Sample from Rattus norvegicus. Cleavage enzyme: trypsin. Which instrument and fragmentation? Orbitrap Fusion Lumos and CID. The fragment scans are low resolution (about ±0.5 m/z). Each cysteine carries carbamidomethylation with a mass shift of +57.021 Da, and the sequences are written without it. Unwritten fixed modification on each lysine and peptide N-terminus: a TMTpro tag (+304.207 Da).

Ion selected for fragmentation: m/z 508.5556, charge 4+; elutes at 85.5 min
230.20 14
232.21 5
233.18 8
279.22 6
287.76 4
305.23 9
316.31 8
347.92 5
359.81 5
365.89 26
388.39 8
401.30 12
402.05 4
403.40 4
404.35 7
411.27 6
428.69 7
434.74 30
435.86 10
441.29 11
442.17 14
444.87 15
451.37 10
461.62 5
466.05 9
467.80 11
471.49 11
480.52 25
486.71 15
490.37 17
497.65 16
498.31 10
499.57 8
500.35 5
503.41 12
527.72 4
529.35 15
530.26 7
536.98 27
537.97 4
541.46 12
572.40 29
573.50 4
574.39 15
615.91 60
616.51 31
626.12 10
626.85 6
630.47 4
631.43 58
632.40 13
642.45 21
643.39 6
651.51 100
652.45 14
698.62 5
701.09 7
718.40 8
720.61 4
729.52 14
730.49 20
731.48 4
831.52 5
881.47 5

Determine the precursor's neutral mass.
Subtract 1.00728 from the m/z and multiply the result by 4: 2030.193 Da.

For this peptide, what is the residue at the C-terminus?
Residue: histidine (H).

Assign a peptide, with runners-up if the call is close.
VVAGVASALAHKYH
Posterior probability: 0.99

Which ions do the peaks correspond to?
b1 at 404.35, y9³⁺ at 434.74, b7²⁺ or y4²⁺ at 444.87, y10³⁺ at 467.80, b8²⁺ or y5²⁺ at 480.52, b2 at 503.41, b9²⁺ or y6²⁺ at 536.98, y7²⁺ or b10²⁺ at 572.40, b3 at 574.39, y8²⁺ at 615.91, b4 at 631.43, b4 M+1 at 632.40, y9²⁺ at 651.51, y10²⁺ at 701.09, y11²⁺ at 729.52, b5 at 730.49, b5 M+1 at 731.48

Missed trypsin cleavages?
1 missed: after K12.